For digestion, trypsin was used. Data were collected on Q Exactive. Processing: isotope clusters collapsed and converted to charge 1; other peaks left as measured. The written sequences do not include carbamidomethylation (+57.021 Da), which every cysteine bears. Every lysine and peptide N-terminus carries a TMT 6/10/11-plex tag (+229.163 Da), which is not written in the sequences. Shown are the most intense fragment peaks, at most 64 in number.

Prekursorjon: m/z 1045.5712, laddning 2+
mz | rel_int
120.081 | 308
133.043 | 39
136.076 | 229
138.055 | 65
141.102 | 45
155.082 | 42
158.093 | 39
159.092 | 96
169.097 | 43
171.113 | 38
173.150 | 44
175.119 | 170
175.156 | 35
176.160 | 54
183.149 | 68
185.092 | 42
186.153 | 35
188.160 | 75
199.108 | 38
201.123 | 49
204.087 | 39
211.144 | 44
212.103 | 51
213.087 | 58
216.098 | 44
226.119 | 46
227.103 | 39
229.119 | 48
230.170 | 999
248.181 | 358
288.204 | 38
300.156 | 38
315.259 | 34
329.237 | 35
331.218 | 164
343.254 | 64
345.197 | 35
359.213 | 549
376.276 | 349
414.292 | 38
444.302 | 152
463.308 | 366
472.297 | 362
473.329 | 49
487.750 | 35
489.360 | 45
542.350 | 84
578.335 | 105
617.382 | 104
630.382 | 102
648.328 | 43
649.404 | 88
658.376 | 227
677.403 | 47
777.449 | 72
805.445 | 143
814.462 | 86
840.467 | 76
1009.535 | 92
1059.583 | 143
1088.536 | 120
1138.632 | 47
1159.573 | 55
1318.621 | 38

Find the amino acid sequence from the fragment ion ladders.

Precursor m/z 1045.5712 at 2+ works out to 2089.128 Da neutral mass.

Here is the y series, read from the C-terminus and starting from water plus a proton (19.018):
y1 376.276: +357.258 = K(+229.16)
y2 463.308: +87.032 = S
y3 578.335: +115.027 = D
y4 677.403: +99.068 = V
y5 840.467: +163.064 = Y
y ion 1138.632: +298.165 = residues not identified by this step
From the final y ion to the full peptide (MH+): 951.50 = residues not identified by this step

The b ions, taken from the N-terminus, build up from a proton (1.007):
b1 359.213: +358.206 = E with the terminal +229.16
b2 472.297: +113.084 = L/I
b3 658.376: +186.079 = W
b4 805.445: +147.069 = F
b6 1009.535: +204.090 = a gap consistent with F + G

Between the cleavages of b 805.445 and y 1138.632, by the precursor mass: 147.07 = F
Between the cleavages of b 1009.535 and y 1138.632, by the precursor mass: 57.02 = G
Between the cleavages of b 1009.535 and y 840.467, by the precursor mass: 241.14 = a gap consistent with L/I + Q

What the steps support is ELWFFG<241.14>YVDSK; they leave the rest open. Each L may be isoleucine.

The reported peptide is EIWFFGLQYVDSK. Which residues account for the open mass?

241.14 Da is LQ, whose residues add up to 241.143.
Its calculated mass is 2089.129 Da, and the precursor gives 2089.128.

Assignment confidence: confident
Assigned peaks:
y1: 376.28
y2: 463.31
y3: 578.34
y4: 677.40
y5: 840.47
y8: 1138.63
b1: 359.21
b2: 472.30
b3: 658.38
b4: 805.45
b6: 1009.54
a1: 331.22
a2: 444.30
a3: 630.38
a4: 777.45
int(GL): 171.11
imm(F): 120.08
imm(Y): 136.08
imm(W): 159.09
cleaved tag: 230.17